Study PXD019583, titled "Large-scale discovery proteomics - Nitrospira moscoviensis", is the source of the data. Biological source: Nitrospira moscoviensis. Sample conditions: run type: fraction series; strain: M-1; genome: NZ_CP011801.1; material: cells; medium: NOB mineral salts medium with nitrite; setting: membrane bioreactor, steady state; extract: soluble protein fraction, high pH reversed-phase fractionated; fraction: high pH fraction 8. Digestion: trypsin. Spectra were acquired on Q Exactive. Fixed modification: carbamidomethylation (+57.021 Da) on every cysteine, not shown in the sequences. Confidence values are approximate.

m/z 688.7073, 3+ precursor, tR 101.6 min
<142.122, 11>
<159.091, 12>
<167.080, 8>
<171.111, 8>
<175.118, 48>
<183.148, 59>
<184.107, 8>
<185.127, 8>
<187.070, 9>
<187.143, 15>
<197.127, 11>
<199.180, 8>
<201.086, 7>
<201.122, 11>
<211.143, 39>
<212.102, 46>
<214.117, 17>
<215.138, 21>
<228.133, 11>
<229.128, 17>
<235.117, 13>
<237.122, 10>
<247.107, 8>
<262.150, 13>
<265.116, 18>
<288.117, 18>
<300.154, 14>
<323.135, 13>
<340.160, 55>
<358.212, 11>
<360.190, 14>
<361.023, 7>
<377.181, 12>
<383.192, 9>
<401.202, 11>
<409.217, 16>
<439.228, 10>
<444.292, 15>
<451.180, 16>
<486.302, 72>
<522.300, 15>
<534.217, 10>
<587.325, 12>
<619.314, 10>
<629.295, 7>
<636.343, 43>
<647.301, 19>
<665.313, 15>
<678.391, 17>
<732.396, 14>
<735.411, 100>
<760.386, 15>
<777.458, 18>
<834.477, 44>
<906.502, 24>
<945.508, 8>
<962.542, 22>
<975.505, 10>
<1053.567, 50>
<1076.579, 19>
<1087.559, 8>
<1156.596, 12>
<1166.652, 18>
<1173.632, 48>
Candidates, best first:
* LTYTADIIPNQVVNLFSR [0.99]
PTMs: none
Formula: C94H150N24O28
Precursor error: -2.5 ppm
Intensity explained: 68%
From protein: Putative Acriflavine resistance protein acrA (NITMOv2_0595, A0A0K2G7T2)
Position in protein: 58-75
Neutral mass: 2063.100 Da
Stretches of unproven order: L1-T2, Y3-D6
Assignments: 175.12 is y1, 183.15 is int(IP-CO), 184.11 is int(PN-CO), 187.07 is int(AD), 187.14 is a2, 197.13 is b2-H2O, 211.14 is int(IP), 212.10 is int(PN), 214.12 is int(VN), 215.14 is b2, 228.13 is int(QV), 237.12 is int(TY-CO), 247.11 is int(TY-H2O), 262.15 is y2, 265.12 is int(TY), 288.12 is int(TAD), 300.15 is int(ADI), 340.16 is int(PNQ), 360.19 is b3-H2O, 401.20 is int(TADI), 409.22 is y3, 439.23 is int(PNQV), 451.18 is int(YTAD), 522.30 is y4, 587.33 is y10^2, 619.31 is y5-NH3, 636.34 is y5, 647.30 is b6-H2O, 665.31 is b6, 735.41 is y6, 760.39 is b7-H2O, 834.48 is y7, 945.51 is y8-NH3, 962.54 is y8, 1076.58 is y9, 1156.60 is y10-NH3, 1173.63 is y10